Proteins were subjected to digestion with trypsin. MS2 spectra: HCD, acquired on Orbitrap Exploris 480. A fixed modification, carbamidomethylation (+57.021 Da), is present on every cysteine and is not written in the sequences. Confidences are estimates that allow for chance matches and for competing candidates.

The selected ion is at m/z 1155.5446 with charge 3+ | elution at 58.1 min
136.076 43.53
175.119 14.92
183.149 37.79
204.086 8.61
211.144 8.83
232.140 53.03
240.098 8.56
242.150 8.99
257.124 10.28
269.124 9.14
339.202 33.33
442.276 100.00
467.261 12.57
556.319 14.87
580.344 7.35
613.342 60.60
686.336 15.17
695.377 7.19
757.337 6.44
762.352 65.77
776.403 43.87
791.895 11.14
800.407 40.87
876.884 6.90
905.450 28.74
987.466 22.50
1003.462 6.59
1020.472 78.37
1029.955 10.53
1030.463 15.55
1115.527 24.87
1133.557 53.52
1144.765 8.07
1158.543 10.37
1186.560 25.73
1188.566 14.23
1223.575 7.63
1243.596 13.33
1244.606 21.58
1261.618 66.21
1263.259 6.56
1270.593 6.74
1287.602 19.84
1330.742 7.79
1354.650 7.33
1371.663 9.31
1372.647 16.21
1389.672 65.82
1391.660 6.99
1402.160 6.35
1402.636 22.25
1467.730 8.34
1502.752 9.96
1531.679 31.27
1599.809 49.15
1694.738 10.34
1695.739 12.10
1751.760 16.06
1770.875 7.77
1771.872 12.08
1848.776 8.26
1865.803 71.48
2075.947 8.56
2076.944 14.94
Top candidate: (+42.01)-ASYQNRPGAQATDEYGNPIQQLDEYGNPIGR (firm)
PTMs: acetylation on the N-terminus | Chemical formula: C148H222N44O53 | Precursor mass error: +2.6 ppm | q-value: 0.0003 | Order taken from the database: A1-R6, P7-A9, P28-I29
Annotated peaks:
136.076 43.53 (imm. Y)
175.119 14.92 (y1)
183.149 37.79 (PI-CO internal)
204.086 8.61 (?)
211.144 8.83 (PI internal)
232.140 53.03 (y2)
240.098 8.56 (?)
242.150 8.99 (IQ internal)
257.124 10.28 (QQ internal)
269.124 9.14 (GNP internal)
339.202 33.33 (PIQ internal)
442.276 100.00 (y4)
467.261 12.57 (PIQQ internal)
556.319 14.87 (y5)
580.344 7.35 (PIQQL internal)
613.342 60.60 (y6)
686.336 15.17 (y12-H2O++)
695.377 7.19 (?)
757.337 6.44 (b14-H2O++)
762.352 65.77 (b6)
776.403 43.87 (y7)
791.895 11.14 (y14-NH3++)
800.407 40.87 (y14++)
876.884 6.90 (?)
905.450 28.74 (y8)
987.466 22.50 (b9)
1003.462 6.59 (?)
1020.472 78.37 (y9)
1029.955 10.53 (b19-NH3++)
1030.463 15.55 (b19-NH3++ M+1)
1115.527 24.87 (b10)
1133.557 53.52 (y10)
1144.765 8.07 (?)
1158.543 10.37 (?)
1186.560 25.73 (b11)
1188.566 14.23 (?)
1223.575 7.63 (?)
1243.596 13.33 (y11-H2O)
1244.606 21.58 (?)
1261.618 66.21 (y11)
1263.259 6.56 (?)
1270.593 6.74 (?)
1287.602 19.84 (b12)
1330.742 7.79 (?)
1354.650 7.33 (?)
1371.663 9.31 (y12-H2O)
1372.647 16.21 (y12-NH3)
1389.672 65.82 (y12)
1391.660 6.99 (?)
1402.160 6.35 (?)
1402.636 22.25 (b13)
1467.730 8.34 (?)
1502.752 9.96 (y13)
1531.679 31.27 (b14)
1599.809 49.15 (y14)
1694.738 10.34 (b15)
1695.739 12.10 (b15 M+1)
1751.760 16.06 (b16)
1770.875 7.77 (y16)
1771.872 12.08 (y16 M+1)
1848.776 8.26 (b17-NH3)
1865.803 71.48 (b17)
2075.947 8.56 (b19)
2076.944 14.94 (b19 M+1)